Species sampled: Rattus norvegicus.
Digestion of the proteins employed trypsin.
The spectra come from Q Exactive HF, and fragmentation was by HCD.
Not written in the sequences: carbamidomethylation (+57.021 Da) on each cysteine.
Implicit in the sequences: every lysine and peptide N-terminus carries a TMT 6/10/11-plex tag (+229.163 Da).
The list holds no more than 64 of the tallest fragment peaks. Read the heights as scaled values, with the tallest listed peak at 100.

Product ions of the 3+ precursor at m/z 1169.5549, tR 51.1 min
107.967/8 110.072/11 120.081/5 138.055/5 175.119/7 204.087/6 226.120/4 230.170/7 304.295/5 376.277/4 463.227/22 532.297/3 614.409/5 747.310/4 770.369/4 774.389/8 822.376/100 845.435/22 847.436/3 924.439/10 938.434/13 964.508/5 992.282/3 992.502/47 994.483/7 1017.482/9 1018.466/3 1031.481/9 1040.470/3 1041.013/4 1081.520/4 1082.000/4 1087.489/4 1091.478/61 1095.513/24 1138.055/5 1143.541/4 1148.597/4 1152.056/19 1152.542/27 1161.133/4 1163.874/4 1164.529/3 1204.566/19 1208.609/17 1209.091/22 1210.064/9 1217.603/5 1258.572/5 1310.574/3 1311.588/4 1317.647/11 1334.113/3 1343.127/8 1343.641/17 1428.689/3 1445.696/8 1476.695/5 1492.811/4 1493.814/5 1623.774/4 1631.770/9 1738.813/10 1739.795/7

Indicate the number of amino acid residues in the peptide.
Its length is 29 residues.

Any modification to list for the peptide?
No, none.

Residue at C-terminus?
Arginine, R.

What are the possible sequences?
SNTGGQAFPQCVFDHWQILPGDPFDNSSR
ID confidence: high

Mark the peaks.
175.119 -> y1, 463.227 -> y4, 822.376 -> y7, 1091.478 -> y10, 1204.566 -> y11, 1317.647 -> y12, 1445.696 -> y13, 1631.770 -> y14, 532.297 -> b3, 774.389 -> b6, 845.435 -> b7, 992.502 -> b8, 1217.603 -> b10, 1476.695 -> b12, 1623.774 -> b13, 1738.813 -> b14, 938.434 -> b15++, 1031.481 -> b16++, 1095.513 -> b17++, 1152.056 -> b18++, 1208.609 -> b19++, 1343.127 -> b22++, 1428.689 -> y13-NH3, 1143.541 -> b18-NH3++, 1334.113 -> b22-H2O++, 964.508 -> a8, 1163.874 -> p-NH3+++, 226.120 -> int PQ, 747.310 -> int PQCVFD, 110.072 -> immonium H, 120.081 -> immonium F, 230.170 -> whole tag

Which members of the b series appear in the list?
b3, b6, b7, b8, b10, b12, b13, b14, b15, b16, b17, b18, b19 and b22.

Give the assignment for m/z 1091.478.
m/z 1091.478 is assigned as y10, that is, the last 10 residues (PGDPFDNSSR), charge 1+.

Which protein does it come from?
Elongation factor 2 (Eef2, P05197), residues 802 to 830 (other genes whose proteins hold it: 1).

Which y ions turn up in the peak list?
y1, y4, y7, y10, y11, y12, y13 and y14.